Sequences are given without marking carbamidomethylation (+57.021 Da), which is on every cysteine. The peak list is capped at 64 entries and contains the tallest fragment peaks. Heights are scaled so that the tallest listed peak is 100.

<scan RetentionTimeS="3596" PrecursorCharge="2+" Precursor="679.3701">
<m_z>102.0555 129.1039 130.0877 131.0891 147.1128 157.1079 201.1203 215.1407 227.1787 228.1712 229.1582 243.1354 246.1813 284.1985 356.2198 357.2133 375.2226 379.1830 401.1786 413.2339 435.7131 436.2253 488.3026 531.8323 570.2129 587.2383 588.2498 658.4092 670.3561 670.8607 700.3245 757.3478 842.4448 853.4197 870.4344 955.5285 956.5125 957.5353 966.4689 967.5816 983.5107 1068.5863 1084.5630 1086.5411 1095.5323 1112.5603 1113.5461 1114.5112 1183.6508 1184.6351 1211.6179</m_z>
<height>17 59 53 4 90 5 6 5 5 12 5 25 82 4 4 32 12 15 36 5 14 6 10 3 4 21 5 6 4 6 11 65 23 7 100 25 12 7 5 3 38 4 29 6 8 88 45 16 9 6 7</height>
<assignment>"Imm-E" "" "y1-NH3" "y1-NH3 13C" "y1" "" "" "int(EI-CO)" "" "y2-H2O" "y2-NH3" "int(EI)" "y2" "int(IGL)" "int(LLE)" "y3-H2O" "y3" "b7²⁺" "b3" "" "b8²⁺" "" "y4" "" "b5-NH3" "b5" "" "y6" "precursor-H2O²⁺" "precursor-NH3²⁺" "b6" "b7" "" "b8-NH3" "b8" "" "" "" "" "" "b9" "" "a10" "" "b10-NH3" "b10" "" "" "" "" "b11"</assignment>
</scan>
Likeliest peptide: REDGEIGLLEVK
Chance of being right: 99%
Calculated mass: 1356.7249 Da | Precursor mass error: +0.6 ppm | Bonds covered: 8 of 11 | Taxon: Streptococcus pneumoniae | Measured neutral mass: 1356.726 Da | Stretches of unproven order: R1-D3, G4-E5

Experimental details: This one is from Streptococcus pneumoniae TIGR4. Experimental condition: strain: TIGR4; material: purified 70S ribosome; extract: in-gel trypsin digest, three gel slices. The protease used was trypsin. Spectrometer: Q Exactive HF.